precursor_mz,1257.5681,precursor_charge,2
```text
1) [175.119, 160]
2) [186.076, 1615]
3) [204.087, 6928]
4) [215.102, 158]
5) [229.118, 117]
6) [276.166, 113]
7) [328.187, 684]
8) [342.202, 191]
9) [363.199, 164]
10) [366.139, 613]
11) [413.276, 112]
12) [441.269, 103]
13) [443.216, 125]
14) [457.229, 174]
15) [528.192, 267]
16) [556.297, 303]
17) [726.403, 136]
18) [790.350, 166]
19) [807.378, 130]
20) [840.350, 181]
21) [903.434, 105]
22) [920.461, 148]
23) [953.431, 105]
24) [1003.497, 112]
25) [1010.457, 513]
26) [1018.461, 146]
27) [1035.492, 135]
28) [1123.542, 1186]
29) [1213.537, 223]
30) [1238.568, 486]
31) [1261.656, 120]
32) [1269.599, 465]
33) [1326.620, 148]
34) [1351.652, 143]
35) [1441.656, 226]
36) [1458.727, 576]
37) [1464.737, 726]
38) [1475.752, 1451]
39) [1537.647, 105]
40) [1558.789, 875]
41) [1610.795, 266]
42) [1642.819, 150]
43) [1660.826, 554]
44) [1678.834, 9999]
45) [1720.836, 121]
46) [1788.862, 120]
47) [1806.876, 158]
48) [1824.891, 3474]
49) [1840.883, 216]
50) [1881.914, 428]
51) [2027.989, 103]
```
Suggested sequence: VDLIDLGLC[Carbamidomethyl]N[Glycan:HexNAc2Hex3Fuc1]STR - probable, 90%
Formula: C101H172N20O51S
Monoisotopic mass: 2513.1201 Da
Error: +0.6 ppm
Share of listed intensity explained: 78%
Cleavages seen: 9 of 12
Measured neutral mass: 2513.122 Da
Marked peaks: 175.119 = y1, 186.076 = HexNAc-H2O oxonium, 204.087 = HexNAc oxonium, 215.102 = b2, 229.118 = int(DL), 276.166 = y2, 328.187 = b3, 342.202 = int(DLI), 363.199 = y3, 366.139 = HexHexNAc oxonium, 413.276 = a4, 441.269 = b4, 457.229 = int(DLID), 528.192 = Hex2HexNAc oxonium, 556.297 = b5, 726.403 = b7, 790.350 = y7-NH3, 807.378 = y7, 903.434 = y8-NH3, 920.461 = y8, 1018.461 = y9-NH3, 1035.492 = y9, 1261.656 = y11, 1475.752 = Y0, 1678.834 = Y1, 1824.891 = Y1+Fuc, 1881.914 = Y2

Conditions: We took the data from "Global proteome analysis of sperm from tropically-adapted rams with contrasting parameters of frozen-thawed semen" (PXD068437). The sample is from Ovis aries. Conditions of this sample: strain: hair sheep. The digesting enzyme was trypsin. The instrument used was Q Exactive Plus.